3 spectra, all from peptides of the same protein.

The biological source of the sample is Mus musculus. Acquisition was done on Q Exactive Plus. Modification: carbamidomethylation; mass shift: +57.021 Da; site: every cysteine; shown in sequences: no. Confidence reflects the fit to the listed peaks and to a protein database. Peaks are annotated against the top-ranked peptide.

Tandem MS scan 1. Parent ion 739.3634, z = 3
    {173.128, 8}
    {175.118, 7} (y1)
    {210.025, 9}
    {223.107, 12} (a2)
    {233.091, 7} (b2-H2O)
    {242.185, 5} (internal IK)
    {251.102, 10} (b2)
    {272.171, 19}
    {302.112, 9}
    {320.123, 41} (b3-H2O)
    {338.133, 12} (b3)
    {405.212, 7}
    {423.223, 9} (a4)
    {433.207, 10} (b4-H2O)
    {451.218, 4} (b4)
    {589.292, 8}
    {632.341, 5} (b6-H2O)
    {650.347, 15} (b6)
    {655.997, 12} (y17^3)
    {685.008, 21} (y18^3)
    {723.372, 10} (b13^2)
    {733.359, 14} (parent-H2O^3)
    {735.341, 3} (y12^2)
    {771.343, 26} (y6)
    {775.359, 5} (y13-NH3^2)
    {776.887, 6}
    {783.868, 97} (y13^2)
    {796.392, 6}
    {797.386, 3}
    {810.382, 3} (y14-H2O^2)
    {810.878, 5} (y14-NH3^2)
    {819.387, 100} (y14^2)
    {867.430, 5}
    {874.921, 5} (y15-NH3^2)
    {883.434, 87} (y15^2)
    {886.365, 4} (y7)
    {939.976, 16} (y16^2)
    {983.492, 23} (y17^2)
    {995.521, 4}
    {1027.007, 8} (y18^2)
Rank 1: YSSIKAPANRELDCFSTTR [near certain]

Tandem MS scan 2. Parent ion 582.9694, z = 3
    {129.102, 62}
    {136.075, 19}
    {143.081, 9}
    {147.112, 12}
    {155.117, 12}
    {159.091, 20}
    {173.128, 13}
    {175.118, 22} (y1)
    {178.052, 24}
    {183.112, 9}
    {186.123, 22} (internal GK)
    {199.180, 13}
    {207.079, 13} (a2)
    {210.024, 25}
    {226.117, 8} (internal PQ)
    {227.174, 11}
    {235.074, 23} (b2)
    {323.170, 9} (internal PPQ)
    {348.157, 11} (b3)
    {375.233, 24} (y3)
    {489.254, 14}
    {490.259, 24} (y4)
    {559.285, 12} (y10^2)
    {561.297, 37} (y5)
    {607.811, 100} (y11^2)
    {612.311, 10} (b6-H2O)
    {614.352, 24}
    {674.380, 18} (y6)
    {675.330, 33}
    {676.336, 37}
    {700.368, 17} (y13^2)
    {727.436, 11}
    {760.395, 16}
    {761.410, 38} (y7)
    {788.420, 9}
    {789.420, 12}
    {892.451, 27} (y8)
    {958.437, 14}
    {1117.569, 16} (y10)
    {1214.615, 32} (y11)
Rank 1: M[+15.9949]SLGKPPQMSLADSLR [near certain]

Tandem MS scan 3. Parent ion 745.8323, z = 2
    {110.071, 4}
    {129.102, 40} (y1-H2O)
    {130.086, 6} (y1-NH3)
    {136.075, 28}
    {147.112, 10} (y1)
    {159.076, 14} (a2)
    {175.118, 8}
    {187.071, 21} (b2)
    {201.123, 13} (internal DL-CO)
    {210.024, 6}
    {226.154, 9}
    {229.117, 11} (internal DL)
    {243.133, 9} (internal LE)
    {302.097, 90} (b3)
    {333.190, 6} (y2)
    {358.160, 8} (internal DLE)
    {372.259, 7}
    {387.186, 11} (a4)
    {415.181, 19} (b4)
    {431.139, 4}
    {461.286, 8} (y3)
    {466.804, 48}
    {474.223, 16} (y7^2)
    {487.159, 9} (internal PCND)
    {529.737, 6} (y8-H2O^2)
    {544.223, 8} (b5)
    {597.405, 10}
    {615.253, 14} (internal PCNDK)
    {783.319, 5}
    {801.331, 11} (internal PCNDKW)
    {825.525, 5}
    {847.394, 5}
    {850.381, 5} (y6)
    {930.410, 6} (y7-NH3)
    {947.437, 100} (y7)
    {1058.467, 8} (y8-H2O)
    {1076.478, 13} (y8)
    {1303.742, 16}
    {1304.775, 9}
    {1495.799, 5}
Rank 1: DADLEPCNDKWK [near certain]

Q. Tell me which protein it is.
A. BCLAF1 and THRAP3 family member 3 (Bclaf3, A2AG58).

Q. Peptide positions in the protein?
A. MSLGKPPQMSLADSLR (167-182), YSSIKAPANRELDCFSTTR (329-347), DADLEPCNDKWK (377-388).

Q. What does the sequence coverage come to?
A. A total of 47 of 752 residues (6%).